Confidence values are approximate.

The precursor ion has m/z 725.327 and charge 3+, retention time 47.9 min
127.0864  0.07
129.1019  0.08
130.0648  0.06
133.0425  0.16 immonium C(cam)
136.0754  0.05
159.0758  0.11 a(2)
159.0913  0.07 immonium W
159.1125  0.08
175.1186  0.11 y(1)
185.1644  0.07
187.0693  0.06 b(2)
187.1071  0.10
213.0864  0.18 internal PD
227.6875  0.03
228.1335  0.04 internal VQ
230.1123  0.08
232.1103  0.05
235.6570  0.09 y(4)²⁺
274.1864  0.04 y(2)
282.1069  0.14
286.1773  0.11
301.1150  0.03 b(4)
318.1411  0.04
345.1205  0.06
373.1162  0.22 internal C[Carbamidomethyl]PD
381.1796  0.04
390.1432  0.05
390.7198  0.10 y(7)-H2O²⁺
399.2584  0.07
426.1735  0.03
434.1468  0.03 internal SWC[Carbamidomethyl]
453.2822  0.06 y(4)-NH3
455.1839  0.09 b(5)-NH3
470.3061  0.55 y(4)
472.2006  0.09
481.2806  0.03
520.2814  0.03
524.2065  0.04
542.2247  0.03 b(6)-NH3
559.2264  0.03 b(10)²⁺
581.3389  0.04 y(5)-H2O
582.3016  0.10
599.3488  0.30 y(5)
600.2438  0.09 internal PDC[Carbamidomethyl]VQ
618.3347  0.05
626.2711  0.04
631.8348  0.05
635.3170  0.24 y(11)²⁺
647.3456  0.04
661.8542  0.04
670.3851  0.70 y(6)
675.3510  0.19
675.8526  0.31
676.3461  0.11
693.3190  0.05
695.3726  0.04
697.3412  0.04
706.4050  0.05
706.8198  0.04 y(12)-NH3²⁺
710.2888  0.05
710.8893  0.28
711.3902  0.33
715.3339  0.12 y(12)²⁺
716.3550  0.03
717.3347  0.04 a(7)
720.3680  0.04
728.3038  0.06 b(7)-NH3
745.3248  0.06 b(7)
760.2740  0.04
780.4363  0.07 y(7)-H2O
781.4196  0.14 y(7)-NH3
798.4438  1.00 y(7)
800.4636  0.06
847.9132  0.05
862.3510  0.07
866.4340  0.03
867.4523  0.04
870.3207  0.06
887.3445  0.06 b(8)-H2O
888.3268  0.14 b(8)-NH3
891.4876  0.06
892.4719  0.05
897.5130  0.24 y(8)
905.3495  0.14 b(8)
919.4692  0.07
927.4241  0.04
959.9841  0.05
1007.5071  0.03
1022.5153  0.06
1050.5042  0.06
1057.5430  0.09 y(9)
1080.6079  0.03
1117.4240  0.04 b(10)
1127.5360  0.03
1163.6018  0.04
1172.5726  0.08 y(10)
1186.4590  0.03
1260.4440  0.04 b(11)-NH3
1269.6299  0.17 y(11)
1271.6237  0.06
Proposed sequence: DAGGK[Carbamyl]SWC[Carbamidomethyl]PDC[Carbamidomethyl]VQAEPVVR
Confidence: fairly high
Bonds covered: 13 of 18
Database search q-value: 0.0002
Measured neutral mass: 2172.959 Da
Stretches of unproven order: D1-A2, K5-W7, P16-V17

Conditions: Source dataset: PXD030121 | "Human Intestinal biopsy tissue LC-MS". Taxon: Homo sapiens. Cleaved with trypsin. Data were collected with HCD fragmentation on Orbitrap Exploris 480.